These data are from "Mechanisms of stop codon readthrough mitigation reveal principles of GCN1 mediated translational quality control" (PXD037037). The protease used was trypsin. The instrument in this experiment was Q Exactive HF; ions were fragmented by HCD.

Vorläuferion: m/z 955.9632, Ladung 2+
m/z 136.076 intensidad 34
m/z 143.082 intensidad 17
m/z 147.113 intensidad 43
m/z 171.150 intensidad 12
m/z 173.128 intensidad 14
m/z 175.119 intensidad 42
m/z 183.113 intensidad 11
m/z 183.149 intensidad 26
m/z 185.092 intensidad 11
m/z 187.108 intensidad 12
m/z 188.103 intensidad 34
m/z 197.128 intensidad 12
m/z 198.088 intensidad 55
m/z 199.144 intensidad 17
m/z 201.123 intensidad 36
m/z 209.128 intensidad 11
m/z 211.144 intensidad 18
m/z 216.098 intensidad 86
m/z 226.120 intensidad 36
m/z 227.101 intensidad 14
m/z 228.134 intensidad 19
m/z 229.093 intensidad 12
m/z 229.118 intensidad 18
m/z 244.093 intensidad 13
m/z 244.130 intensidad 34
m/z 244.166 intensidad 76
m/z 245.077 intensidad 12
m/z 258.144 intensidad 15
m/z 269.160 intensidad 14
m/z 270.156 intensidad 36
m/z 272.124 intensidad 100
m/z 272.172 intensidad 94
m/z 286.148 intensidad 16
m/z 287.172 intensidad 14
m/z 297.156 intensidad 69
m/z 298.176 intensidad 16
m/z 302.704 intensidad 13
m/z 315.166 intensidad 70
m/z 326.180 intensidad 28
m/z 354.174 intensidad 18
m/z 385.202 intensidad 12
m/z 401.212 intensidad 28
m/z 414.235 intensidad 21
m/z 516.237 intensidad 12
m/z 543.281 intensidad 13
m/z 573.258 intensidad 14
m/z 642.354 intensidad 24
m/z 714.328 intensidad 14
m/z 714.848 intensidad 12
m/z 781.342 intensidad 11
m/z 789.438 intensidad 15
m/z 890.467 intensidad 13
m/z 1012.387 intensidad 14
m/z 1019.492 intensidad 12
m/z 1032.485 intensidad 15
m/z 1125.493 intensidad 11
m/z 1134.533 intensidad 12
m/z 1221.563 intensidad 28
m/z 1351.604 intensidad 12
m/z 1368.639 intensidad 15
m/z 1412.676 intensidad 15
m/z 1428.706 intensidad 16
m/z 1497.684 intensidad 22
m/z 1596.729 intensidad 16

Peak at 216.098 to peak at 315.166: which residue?
Gap of 99.068 observed, consistent with residue mass 99.068 for valine (V).

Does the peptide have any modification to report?
The answer is no.

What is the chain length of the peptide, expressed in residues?
The peptide has 17 residues.

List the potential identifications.
* NTVVEFSDETFGNNIPK: very high, 99%

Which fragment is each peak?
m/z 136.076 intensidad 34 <unassigned>
m/z 143.082 intensidad 17 <unassigned>
m/z 147.113 intensidad 43 <y1>
m/z 171.150 intensidad 12 <unassigned>
m/z 173.128 intensidad 14 <unassigned>
m/z 175.119 intensidad 42 <unassigned>
m/z 183.113 intensidad 11 <unassigned>
m/z 183.149 intensidad 26 <unassigned>
m/z 185.092 intensidad 11 <unassigned>
m/z 187.108 intensidad 12 <unassigned>
m/z 188.103 intensidad 34 <a2>
m/z 197.128 intensidad 12 <unassigned>
m/z 198.088 intensidad 55 <b2-H2O>
m/z 199.144 intensidad 17 <unassigned>
m/z 201.123 intensidad 36 <unassigned>
m/z 209.128 intensidad 11 <unassigned>
m/z 211.144 intensidad 18 <unassigned>
m/z 216.098 intensidad 86 <b2>
m/z 226.120 intensidad 36 <unassigned>
m/z 227.101 intensidad 14 <unassigned>
m/z 228.134 intensidad 19 <unassigned>
m/z 229.093 intensidad 12 <unassigned>
m/z 229.118 intensidad 18 <unassigned>
m/z 244.093 intensidad 13 <unassigned>
m/z 244.130 intensidad 34 <unassigned>
m/z 244.166 intensidad 76 <y2>
m/z 245.077 intensidad 12 <unassigned>
m/z 258.144 intensidad 15 <unassigned>
m/z 269.160 intensidad 14 <unassigned>
m/z 270.156 intensidad 36 <unassigned>
m/z 272.124 intensidad 100 <unassigned>
m/z 272.172 intensidad 94 <unassigned>
m/z 286.148 intensidad 16 <unassigned>
m/z 287.172 intensidad 14 <a3>
m/z 297.156 intensidad 69 <b3-H2O>
m/z 298.176 intensidad 16 <unassigned>
m/z 302.704 intensidad 13 <unassigned>
m/z 315.166 intensidad 70 <b3>
m/z 326.180 intensidad 28 <unassigned>
m/z 354.174 intensidad 18 <unassigned>
m/z 385.202 intensidad 12 <unassigned>
m/z 401.212 intensidad 28 <unassigned>
m/z 414.235 intensidad 21 <b4>
m/z 516.237 intensidad 12 <unassigned>
m/z 543.281 intensidad 13 <b5>
m/z 573.258 intensidad 14 <unassigned>
m/z 642.354 intensidad 24 <y6>
m/z 714.328 intensidad 14 <unassigned>
m/z 714.848 intensidad 12 <unassigned>
m/z 781.342 intensidad 11 <unassigned>
m/z 789.438 intensidad 15 <y7>
m/z 890.467 intensidad 13 <y8>
m/z 1012.387 intensidad 14 <unassigned>
m/z 1019.492 intensidad 12 <unassigned>
m/z 1032.485 intensidad 15 <unassigned>
m/z 1125.493 intensidad 11 <unassigned>
m/z 1134.533 intensidad 12 <y10>
m/z 1221.563 intensidad 28 <y11>
m/z 1351.604 intensidad 12 <y12-NH3>
m/z 1368.639 intensidad 15 <y12>
m/z 1412.676 intensidad 15 <unassigned>
m/z 1428.706 intensidad 16 <unassigned>
m/z 1497.684 intensidad 22 <y13>
m/z 1596.729 intensidad 16 <y14>

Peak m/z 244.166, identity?
The m/z 244.166 peak is y2, meaning the last 2 residues (PK), charge 1+.

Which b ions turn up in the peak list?
b2, b3, b4 and b5.

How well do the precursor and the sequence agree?
The m/z calculates to 955.9602, so the error is +3.2 ppm.

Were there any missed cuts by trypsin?
No missed cleavages.